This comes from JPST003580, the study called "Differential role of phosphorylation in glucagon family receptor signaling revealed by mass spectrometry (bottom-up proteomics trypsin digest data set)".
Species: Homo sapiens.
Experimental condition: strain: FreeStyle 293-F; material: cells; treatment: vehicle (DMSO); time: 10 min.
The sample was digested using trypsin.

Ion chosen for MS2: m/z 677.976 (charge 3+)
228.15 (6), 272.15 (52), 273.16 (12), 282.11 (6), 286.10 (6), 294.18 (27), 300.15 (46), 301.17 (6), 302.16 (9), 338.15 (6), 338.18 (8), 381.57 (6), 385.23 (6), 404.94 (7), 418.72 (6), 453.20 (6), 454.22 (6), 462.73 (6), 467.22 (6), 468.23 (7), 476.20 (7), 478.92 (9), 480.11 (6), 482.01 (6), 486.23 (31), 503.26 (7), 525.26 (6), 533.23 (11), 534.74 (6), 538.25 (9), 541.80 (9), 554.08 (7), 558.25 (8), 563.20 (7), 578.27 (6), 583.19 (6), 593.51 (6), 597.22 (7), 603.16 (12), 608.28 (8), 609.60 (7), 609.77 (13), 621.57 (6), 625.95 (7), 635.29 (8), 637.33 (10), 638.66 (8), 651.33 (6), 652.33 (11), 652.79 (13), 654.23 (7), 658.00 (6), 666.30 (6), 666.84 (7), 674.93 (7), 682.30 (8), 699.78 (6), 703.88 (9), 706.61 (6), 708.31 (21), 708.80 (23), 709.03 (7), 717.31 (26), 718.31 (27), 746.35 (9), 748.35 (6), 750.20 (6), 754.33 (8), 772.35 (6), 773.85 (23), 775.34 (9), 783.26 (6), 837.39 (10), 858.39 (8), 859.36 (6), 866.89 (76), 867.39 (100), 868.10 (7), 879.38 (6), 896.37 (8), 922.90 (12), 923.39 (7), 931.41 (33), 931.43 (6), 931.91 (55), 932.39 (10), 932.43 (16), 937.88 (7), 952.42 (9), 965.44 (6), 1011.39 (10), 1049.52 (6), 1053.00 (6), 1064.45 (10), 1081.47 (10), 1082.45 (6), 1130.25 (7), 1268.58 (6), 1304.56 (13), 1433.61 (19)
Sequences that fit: {"(+57.02)-IEWLESHQDADIEDFK": "moderate"}
Precursor neutral mass: 2030.906 Da
Ions assigned: a2 = 272.15, y2 = 294.18, b2 = 300.15, internal LESH = 467.22, b3-H2O = 468.23, b3 = 486.23, y4 = 538.25, internal EWLE = 558.25, y5 = 651.33, y11++ = 652.79, b11-H2O++ = 682.30, y12-H2O++ = 708.31, y12-NH3++ = 708.80, y12++ = 717.31, y6-H2O = 748.35, y13++ = 773.85, y7 = 837.39, y14-NH3++ = 858.39, y14++ = 866.89, y14++ 13C = 867.39, y15-NH3++ = 922.90, y15++ = 931.41, y15++ 13C = 931.91, y8 = 952.42, y11 = 1304.56, y12 = 1433.61